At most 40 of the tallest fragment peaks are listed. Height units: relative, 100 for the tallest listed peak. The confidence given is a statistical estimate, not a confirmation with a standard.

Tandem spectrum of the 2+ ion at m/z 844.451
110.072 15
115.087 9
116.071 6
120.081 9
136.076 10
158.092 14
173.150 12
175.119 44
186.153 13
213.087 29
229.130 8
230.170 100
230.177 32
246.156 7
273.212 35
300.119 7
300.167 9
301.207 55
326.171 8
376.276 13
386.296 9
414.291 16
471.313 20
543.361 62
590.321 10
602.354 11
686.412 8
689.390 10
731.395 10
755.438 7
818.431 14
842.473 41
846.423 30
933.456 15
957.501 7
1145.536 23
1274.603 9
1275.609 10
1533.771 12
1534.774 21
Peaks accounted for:
- 175.12: y1 +R
- 246.16: y2 +A
- 543.36: y5 +LLA
- 755.44: y7 +PD
- 842.47: y8 +S
- 957.50: y9 +D
- 1274.60: y12 +GME
- 301.21: b1 +[+229.1629]-A
- 414.29: b2 +I
- 471.31: b3 +G
- 602.35: b4 +M
- 731.40: b5 +E
- 846.42: b6 +D
- 933.46: b7 +S
- 1145.54: b9 +PD
- 158.09: y1-NH3
- 229.13: y2-NH3
- 300.17: y3-NH3
- 273.21: a1
- 386.30: a2
- 818.43: a6
- 213.09: internal-PD
- 300.12: internal-DSP
- 326.17: internal-PDL
- 230.17: intact tag
- 1275.61: y12 M+1
Putative IDs:
1. [+229.1629]-AIGMEDSPDLLAAR - 0.99
PTMs: a TMT 6/10/11-plex tag on the N-terminus; Formula: C69[13C]4H123N18[15N]O24S; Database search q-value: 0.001; From protein: Asparagine synthetase [glutamine-hydrolyzing] (ASNS, P08243); Protein positions: 287-300; Organism: Homo sapiens; Neutral mass: 1686.887 Da; Peptide ends: one end was not made by the enzyme

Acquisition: The sample under study is from Homo sapiens. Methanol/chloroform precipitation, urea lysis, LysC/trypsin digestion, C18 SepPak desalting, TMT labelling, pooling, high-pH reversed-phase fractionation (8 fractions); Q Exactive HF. Sample conditions: run type: fraction series; material: cells; fraction: 3. Proteolysis: trypsin. How were the spectra acquired? On Q Exactive HF, using HCD.